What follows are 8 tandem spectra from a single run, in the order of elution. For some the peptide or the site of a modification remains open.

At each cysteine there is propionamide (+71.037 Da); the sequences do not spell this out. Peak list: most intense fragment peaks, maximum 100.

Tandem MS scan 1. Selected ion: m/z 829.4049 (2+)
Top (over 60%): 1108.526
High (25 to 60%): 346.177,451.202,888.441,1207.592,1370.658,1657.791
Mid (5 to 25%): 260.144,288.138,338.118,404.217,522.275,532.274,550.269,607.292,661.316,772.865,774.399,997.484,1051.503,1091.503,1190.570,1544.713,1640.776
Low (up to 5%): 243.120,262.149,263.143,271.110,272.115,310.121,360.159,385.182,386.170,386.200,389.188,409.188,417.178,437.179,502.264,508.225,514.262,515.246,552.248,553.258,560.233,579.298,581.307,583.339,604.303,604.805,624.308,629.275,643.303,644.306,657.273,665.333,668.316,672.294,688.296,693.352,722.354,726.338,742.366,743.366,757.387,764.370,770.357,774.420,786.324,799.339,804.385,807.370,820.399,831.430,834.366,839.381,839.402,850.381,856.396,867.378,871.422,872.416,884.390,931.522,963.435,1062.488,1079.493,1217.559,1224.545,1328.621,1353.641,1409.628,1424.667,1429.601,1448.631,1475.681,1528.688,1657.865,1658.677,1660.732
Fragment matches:
- y3 +EQK, 404.217
- y4 +Q, 532.274
- y5 +E, 661.316
- y6 +I, 774.399
- y7 +N, 888.441
- y8 +Y, 1051.503
- y9 +G, 1108.526
- y10 +V, 1207.592
- y10^2, 604.303
- y11 +Y, 1370.658
- y12 +C, 1544.713
- y12^2, 772.865
- b2 +LC, 288.138
- b3 +Y, 451.202
- b4 +V, 550.269
- b5 +G, 607.292
- b6 +Y, 770.357
- b7 +N, 884.390
- b8 +I, 997.484
- y3-H2O, 386.200
- y4-H2O, 514.262
- y4-NH3, 515.246
- y5-H2O, 643.303
- y7-NH3, 871.422
- y9-NH3, 1091.503
- y10-NH3, 1190.570
- y11-NH3, 1353.641
- b7-NH3, 867.378
- a2, 260.144
- a4, 522.275
- a5, 579.298
- a6, 742.366
- p-H2O^2, 820.399
- p, 1657.791
- internal CY-CO, 310.121
- internal CY, 338.118
- internal QEQ, 386.170
- y10^2 M+1, 604.805
First choice: LCYVGYNIEQEQK (confidence 99%)
Mods: only the fixed ones
Bond coverage: 10 of 12

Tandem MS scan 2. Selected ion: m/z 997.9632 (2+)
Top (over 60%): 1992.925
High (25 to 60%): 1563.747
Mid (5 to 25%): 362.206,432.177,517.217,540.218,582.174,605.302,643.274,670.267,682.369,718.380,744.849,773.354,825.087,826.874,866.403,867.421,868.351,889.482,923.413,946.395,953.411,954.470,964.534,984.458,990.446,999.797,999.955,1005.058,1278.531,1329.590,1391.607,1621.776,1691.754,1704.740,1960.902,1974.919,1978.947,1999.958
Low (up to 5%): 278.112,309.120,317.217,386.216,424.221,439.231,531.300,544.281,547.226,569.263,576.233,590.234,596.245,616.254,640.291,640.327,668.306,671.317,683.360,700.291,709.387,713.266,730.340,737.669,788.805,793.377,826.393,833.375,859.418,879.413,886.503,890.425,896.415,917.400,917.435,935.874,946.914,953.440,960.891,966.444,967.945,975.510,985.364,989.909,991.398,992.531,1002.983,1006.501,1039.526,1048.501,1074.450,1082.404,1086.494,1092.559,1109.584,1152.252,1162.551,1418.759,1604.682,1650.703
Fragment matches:
- y3 +SQK, 362.206
- y5 +GW, 605.302
- y6 +L, 718.380
- y14, 1563.747
- b4, 432.177
- b6 +PS, 616.254
- y10-NH3^2, 544.281
- b7-NH3, 700.291
First choice: DTQSPSTCSEGLLGWSQK (confidence 90%)
Mods: only the fixed ones
Bond coverage: 5 of 17

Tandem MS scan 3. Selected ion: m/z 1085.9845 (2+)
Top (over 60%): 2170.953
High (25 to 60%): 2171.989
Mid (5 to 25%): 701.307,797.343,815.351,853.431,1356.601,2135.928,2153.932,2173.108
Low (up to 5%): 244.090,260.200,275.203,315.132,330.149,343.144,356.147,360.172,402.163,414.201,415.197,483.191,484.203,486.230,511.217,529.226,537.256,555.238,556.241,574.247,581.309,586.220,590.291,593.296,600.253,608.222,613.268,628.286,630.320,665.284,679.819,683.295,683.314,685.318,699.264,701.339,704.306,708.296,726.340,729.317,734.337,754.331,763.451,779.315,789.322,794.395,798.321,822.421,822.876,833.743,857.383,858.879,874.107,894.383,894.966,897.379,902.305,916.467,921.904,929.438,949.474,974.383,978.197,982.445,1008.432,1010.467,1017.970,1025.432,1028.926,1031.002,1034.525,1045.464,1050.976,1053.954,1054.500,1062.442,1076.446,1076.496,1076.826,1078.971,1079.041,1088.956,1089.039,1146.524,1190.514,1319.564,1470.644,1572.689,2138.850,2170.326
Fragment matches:
- y4, 593.296
- y7 +EIM[+15.9949], 982.445
- y10 +PNY, 1356.601
- y11 +N, 1470.644
- b3 +AQD, 315.132
- b4 +V, 414.201
- b5 +D, 529.226
- b6 +A, 600.253
- b7 +T, 701.307
- b8 +N, 815.351
- b5-H2O, 511.217
- b7-H2O, 683.295
- b8-H2O, 797.343
- b8-NH3, 798.321
- b9-H2O, 894.383
- b10-H2O, 1008.432
- p, 2170.953
First choice: AQDVDATNPNYEIM[+15.9949]CMIR (confidence 75%); or AQDVDATNPNYEIMCM[+15.9949]IR (confidence 10%)
Too few site-determining ions to place the modification firmly.

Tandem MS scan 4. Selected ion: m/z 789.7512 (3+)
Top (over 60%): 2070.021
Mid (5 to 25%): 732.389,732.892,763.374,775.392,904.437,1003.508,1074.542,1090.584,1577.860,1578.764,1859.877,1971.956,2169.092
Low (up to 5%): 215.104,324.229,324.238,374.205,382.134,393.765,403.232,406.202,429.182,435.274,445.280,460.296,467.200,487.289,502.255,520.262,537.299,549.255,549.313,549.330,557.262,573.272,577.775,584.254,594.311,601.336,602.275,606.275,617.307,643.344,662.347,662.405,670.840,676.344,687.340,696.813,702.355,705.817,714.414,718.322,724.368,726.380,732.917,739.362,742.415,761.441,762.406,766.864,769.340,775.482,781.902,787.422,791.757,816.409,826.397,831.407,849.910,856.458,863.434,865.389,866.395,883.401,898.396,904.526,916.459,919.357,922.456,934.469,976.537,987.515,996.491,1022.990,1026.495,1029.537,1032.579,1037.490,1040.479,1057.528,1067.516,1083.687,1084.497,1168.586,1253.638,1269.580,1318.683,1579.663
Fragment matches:
- y3 +QQK, 403.232
- y6 +EDK, 775.392
- y7 +E, 904.437
- y8 +V, 1003.508
- y8^2, 502.255
- y9 +A, 1074.542
- y10^2 +L, 594.311
- y15, 1859.877
- y17 +PI, 2070.021
- y18 +V, 2169.092
- y9-NH3, 1057.528
- y12-H2O^2, 702.355
- y17-H2O^2, 1026.495
- internal PIY, 374.205
First choice: VVVPIYCTSFLAVEEDKQQK (confidence 90%)
Mods: only the fixed ones
Bond coverage: 9 of 19

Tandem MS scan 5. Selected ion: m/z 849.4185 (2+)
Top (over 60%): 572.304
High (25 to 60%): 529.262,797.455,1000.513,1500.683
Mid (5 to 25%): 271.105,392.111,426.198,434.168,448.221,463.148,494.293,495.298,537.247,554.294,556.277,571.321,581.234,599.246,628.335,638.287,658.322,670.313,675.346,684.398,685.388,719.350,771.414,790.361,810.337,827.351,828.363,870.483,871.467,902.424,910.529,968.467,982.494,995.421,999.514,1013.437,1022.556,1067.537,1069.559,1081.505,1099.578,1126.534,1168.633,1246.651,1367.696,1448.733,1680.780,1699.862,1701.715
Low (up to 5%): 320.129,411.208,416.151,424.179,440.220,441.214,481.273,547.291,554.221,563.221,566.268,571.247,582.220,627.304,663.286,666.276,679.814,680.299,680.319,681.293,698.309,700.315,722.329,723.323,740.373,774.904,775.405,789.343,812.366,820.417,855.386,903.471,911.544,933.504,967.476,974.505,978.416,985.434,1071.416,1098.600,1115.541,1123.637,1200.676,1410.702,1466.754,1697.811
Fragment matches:
- y5, 571.321
- y6 +I, 684.398
- y7 +W, 870.483
- y8 +E, 999.514
- y9 +V, 1098.600
- b5, 599.246
- b6 +V, 698.309
- b7 +E, 827.351
- b8 +W, 1013.437
- b9 +I, 1126.534
- y5-NH3, 554.294
- y8-NH3, 982.494
- b3-H2O, 271.105
- b4-H2O, 434.168
- b5-H2O, 581.234
- b5-NH3, 582.220
- b6-H2O, 680.299
- b6-NH3, 681.293
- b7-NH3, 810.337
- b8-H2O, 995.421
- a5, 571.247
- y8 M+1, 1000.513
First choice: NSSYFVEWIPNNVK as its M+1 isotope (confidence 85%); or something else (confidence 15%)
Mods: none
Bond coverage: 5 of 13

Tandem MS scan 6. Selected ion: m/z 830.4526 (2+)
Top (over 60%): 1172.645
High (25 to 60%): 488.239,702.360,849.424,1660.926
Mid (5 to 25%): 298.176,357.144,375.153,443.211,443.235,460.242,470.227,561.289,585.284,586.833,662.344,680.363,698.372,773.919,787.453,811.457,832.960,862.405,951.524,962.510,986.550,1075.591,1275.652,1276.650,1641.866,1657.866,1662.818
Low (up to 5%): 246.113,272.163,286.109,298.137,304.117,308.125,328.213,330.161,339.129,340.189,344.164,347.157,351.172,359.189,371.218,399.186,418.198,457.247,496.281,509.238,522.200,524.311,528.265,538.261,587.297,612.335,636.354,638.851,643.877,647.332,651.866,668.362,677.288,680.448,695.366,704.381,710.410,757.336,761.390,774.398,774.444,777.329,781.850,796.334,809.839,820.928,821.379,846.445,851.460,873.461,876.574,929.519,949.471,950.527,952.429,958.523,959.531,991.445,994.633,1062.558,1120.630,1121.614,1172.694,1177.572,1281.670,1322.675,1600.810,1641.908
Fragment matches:
- y6, 702.360
- y7 +F, 849.424
- y8 +L, 962.510
- y9 +L, 1075.591
- y10 +P, 1172.645
- y10^2, 586.833
- b3 +ESS, 304.117
- b4 +A, 375.153
- b5 +L, 488.239
- b6 +P, 585.284
- b7 +L, 698.372
- b8 +L, 811.457
- b9 +F, 958.523
- b4-H2O, 357.144
- b5-H2O, 470.227
- b7-H2O, 680.363
- a4, 347.157
- a5, 460.242
- internal SAL, 272.163
- b9 M+1, 959.531
First choice: ESSALPLLFPCGNLK (confidence 99%)
Mods: only the fixed ones
Bond coverage: 7 of 14

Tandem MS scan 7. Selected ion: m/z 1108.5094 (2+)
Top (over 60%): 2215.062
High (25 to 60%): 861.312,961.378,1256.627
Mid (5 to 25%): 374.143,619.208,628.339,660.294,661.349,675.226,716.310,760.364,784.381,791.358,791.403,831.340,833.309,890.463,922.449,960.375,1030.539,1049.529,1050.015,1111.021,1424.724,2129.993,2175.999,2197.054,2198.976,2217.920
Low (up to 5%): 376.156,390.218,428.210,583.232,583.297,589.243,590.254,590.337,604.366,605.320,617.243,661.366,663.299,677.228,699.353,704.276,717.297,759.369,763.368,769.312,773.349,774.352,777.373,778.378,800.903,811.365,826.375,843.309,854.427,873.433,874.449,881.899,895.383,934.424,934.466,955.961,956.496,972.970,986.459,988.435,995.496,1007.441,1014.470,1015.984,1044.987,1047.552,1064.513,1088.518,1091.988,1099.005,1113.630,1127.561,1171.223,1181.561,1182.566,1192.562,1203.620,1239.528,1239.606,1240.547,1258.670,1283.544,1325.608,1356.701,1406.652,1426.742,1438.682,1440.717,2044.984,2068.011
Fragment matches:
- y10, 1030.539
- y12 +PE, 1256.627
- y16^2, 873.433
- y18^2 +PE, 986.459
- b6, 675.226
- b7 +W, 861.312
- b8 +V, 960.375
- b11 +PEP, 1283.544
- y12-NH3, 1239.606
- y15-NH3^2, 791.403
- b7-H2O, 843.309
- a7, 833.309
- internal PEM[+15.9949]GW, 617.243
- internal PEM[+15.9949]GWV, 716.310
First choice: [+42.0106]-SDPEM[+15.9949]GWVPEPPTMTLGASR (confidence 90%)
Mods: acetylation on the N-terminus and oxidation on M5
Bond coverage: 7 of 19
Probable co-eluting peptide: AVAGEFSEPVTLETPAFM[+15.9949]FR (2+, m/z 1108.04): y6 784.381, b8 791.358, y8 1014.470, y9 1127.561, y12 1424.724, y18 2044.984

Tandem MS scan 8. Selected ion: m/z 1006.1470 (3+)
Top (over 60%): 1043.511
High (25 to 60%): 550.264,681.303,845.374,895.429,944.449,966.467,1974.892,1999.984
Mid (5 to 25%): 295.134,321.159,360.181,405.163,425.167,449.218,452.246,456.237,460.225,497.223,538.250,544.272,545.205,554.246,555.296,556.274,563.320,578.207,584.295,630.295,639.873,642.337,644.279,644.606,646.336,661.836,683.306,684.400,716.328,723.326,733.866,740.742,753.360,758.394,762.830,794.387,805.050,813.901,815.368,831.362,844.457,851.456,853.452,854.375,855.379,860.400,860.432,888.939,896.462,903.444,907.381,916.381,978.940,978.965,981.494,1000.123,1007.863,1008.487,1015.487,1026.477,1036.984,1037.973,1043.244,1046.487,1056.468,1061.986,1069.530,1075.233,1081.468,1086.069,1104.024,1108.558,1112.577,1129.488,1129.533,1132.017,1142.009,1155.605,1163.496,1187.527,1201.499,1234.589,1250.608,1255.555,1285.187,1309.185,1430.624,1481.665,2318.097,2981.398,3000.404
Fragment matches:
- y2 +CK, 321.159
- y3 +Q, 449.218
- y4 +T, 550.264
- y5 +M, 681.303
- y6 +L, 794.387
- y7 +T, 895.429
- y8 +A, 966.467
- y9 +Y, 1129.533
- y12 +GDE, 1430.624
- y18^2, 1036.984
- b4, 460.225
- b9, 944.449
- b10 +V, 1043.511
- y17-NH3^2, 978.940
- b5-H2O, 555.296
- b5-NH3, 556.274
- b22-H2O, 2318.097
- internal PGLFE, 544.272
First choice: MNTLLANGEVPGLFEGDEYATLMTQCK (confidence 99%)
Mods: only the fixed ones
Bond coverage: 12 of 26

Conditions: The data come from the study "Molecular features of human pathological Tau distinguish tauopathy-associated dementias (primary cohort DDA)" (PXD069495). The sample comes from Homo sapiens. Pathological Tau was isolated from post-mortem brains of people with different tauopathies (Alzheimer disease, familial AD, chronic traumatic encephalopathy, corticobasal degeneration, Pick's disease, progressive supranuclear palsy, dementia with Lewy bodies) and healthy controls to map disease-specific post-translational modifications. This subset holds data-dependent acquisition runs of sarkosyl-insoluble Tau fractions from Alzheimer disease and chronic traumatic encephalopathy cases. Cortex homogenised, sarkosyl-insoluble fraction isolated by ultracentrifugation, FASP trypsin digestion with acrylamide alkylation, C18 desalting; nanoElute C18 90 min gradient on timsTOF Pro in DDA-PASEF mode. Conditions of this sample: material: cerebral cortex; clinical group: chronic traumatic encephalopathy; extract: sarkosyl-insoluble fraction. Digestion was done with trypsin. The data come from timsTOF Pro.